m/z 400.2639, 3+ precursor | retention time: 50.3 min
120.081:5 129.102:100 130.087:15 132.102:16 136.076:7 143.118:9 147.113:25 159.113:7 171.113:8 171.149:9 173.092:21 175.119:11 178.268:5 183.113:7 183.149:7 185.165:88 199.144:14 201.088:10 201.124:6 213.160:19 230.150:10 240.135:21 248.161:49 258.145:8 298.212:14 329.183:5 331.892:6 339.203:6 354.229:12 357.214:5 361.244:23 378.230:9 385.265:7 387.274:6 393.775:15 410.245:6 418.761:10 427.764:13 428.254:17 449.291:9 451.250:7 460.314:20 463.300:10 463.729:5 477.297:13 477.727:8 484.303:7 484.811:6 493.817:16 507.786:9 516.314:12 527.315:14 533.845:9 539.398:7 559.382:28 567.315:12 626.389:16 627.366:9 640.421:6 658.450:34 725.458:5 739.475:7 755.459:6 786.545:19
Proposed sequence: LVAEKVVVITK
Confidence in the match: 99%
Mods: none
Matched intensity: 69%
Backbone bonds with an ion: 8 of 10
Taxon: Homo sapiens
Neutral mass: 1197.770 Da
Order not fixed by the main ion series: L1-V2, A3-E4
Annotated peaks: y1 at 147.113; y2 at 248.161; y3 at 361.244; y4 at 460.314; y5 at 559.382; y6 at 658.450; y7 at 786.545; y7(2+) at 393.775; y9(2+) at 493.817; b2 at 213.160; b7 at 739.475; y1-H2O at 129.102; y1-NH3 at 130.087; y2-H2O at 230.150; y7-NH3(2+) at 385.265; y8-H2O(2+) at 449.291; y9-H2O(2+) at 484.811; a2 at 185.165; int. VA-CO at 143.118; int. VA at 171.113; int. VV-CO at 171.149; int. AE-CO at 173.092; int. VV at 199.144; int. AE at 201.088; int. EK-H2O at 240.135; int. EK at 258.145; int. VVV at 298.212; int. AEK at 329.183; int. EKV-H2O at 339.203; int. EKV at 357.214; int. VAEK at 428.254

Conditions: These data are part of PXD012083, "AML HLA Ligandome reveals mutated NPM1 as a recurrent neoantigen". Material from Homo sapiens was analysed. The sample: clinical group: acute myeloid leukemia; extract: HLA-bound peptides (immunoprecipitation). Peptides analyzed as is, no protease digest. Fragmentation method: HCD.